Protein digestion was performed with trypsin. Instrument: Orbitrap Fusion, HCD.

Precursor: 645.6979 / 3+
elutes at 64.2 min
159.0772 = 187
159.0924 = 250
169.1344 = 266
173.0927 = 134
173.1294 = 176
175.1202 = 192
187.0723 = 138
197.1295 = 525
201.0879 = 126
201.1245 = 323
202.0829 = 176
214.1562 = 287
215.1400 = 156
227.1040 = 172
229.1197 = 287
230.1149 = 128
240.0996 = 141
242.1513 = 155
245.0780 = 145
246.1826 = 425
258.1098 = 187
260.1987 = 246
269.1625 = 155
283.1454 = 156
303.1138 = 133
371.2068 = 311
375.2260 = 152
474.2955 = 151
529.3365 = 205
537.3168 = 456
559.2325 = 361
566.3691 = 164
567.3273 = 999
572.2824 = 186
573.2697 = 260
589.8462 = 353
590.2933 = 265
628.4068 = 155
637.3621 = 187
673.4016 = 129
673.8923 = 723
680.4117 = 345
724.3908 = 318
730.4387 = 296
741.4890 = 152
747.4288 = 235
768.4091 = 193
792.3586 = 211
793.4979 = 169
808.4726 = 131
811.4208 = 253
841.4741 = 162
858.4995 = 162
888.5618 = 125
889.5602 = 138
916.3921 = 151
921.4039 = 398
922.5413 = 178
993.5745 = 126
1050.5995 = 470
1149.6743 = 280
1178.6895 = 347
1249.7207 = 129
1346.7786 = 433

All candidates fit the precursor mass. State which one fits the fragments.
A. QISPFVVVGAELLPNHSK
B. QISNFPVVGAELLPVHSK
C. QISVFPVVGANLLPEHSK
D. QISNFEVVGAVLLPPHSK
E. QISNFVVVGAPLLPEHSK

Selected: B, QISNFPVVGAELLPVHSK.

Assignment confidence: secure, 99%
Annotation: 371.2068 (y3) | 567.3273 (y5) | 680.4117 (y6) | 793.4979 (y7) | 922.5413 (y8) | 993.5745 (y9) | 1050.5995 (y10) | 1149.6743 (y11) | 673.4016 (y13++) | 242.1513 (b2) | 590.2933 (b5) | 572.2824 (b5-H2O) | 573.2697 (b5-NH3) | 768.4091 (b7-H2O) | 214.1562 (a2) | 240.0996 (internal GAE-H2O) | 258.1098 (internal GAE)